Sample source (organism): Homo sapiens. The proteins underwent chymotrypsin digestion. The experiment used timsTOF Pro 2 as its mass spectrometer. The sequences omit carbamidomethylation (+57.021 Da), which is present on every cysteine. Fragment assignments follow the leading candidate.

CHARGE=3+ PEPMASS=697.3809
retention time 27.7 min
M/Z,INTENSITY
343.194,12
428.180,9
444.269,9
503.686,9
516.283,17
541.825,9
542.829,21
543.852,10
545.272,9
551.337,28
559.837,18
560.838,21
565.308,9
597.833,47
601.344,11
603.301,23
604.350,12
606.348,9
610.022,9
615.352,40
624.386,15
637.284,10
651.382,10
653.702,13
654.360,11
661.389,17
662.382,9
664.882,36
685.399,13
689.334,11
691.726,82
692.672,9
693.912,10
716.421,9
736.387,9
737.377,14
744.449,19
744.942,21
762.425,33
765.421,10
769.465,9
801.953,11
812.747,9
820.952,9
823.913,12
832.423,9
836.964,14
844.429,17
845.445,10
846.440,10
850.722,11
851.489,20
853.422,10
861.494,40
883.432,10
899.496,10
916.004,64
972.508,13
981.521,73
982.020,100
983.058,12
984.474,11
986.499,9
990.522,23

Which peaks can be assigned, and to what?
{"541.825": "b9-18^2", "559.837": "y9^2", "603.301": "b5", "606.348": "b10-18^2", "615.352": "b10^2", "661.389": "y5", "662.382": "y5+i", "664.882": "b11^2", "691.726": "precursor-17^3", "744.449": "y12^2", "744.942": "y12^2+i", "762.425": "y6", "801.953": "y13^2", "844.429": "b7", "845.445": "b7+i", "846.440": "b7+2i", "851.489": "y14^2", "861.494": "y7", "916.004": "y15^2", "972.508": "b8", "981.521": "y16^2", "982.020": "y16^2+i", "990.522": "y8"}

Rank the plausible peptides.
KMEVDQLKKEVTLERML (prob. 0.99)

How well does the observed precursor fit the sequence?
The calculated m/z comes out at 697.3831, for an error of -3.2 ppm.

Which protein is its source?
Guanine nucleotide-binding protein G(T) subunit gamma-T1 (GNGT1, P63211), residues 16 to 32.